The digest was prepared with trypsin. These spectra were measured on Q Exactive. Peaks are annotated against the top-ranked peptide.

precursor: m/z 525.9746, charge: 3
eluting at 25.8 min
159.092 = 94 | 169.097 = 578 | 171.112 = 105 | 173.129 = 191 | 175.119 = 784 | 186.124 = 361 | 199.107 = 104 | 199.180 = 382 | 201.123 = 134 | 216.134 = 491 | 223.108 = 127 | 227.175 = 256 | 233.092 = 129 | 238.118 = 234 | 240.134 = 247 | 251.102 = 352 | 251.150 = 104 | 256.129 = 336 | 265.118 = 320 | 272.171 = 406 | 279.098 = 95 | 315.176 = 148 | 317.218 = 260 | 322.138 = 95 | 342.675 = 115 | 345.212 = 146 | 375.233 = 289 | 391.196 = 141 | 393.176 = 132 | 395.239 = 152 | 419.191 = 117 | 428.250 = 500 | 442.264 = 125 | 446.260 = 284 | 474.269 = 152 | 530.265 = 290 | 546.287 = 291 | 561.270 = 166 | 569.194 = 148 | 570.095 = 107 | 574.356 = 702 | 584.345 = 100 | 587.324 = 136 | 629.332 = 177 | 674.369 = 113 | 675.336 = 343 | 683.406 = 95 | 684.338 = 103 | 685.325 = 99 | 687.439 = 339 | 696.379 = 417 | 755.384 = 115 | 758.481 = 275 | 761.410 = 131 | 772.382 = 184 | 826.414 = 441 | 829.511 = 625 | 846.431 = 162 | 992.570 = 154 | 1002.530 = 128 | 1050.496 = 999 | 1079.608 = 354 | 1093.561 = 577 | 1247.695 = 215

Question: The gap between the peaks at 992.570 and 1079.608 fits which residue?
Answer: The separation is 87.038, consistent with serine (S) at residue mass 87.032.

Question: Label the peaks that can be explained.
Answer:
317.218,y3 +AVK
446.260,y4 +E
574.356,y5 +K
687.439,y6 +I
758.481,y7 +A
829.511,y8 +A
992.570,y9 +Y
1079.608,y10 +S
1247.695,y12 +PA
201.123,b2 +LS
584.345,b6
428.250,y4-18
173.129,a2
238.118,int PAS-18
256.129,int PAS
322.138,int ASY
393.176,int ASYA
419.191,int PASY
442.264,int AIKE
561.270,int PASYAA

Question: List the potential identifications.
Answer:
1. LSKPASYAAIKEAVK - secure, 99%